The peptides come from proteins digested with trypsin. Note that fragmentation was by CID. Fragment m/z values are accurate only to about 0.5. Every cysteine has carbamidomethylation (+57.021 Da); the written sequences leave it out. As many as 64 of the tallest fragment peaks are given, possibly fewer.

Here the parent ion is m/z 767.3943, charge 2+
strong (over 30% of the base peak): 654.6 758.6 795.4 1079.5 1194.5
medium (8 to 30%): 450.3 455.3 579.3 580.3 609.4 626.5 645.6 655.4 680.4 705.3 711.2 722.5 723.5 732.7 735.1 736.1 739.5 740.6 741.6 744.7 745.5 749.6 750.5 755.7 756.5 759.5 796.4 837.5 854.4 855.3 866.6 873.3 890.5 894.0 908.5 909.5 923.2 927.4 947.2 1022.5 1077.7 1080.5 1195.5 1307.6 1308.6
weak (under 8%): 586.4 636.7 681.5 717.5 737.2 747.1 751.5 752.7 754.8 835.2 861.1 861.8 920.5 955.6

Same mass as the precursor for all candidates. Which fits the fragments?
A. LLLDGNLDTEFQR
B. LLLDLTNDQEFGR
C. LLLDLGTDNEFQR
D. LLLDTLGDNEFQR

A fits best.

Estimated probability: 0.90
Explained peaks:
m/z 654.6: y11 2+
m/z 758.6: precursor-H2O 2+
m/z 795.4: y6
m/z 1079.5: y9
m/z 1194.5: y10
m/z 796.4: y6 M+1
m/z 908.5: y7
m/z 680.4: y5
m/z 722.5: b7-NH3
m/z 450.3: y3
m/z 1080.5: y9 M+1
m/z 609.4: b6-NH3
m/z 1195.5: y10 M+1
m/z 579.3: y4
m/z 739.5: b7
m/z 1307.6: y11
m/z 909.5: y7 M+1
m/z 890.5: y7-H2O
m/z 1022.5: y8
m/z 626.5: b6
m/z 854.4: b8
m/z 723.5: b7-NH3 M+1
m/z 837.5: b8-NH3
m/z 1308.6: y11 M+1
m/z 455.3: b4
m/z 955.6: b9
m/z 681.5: y5 M+1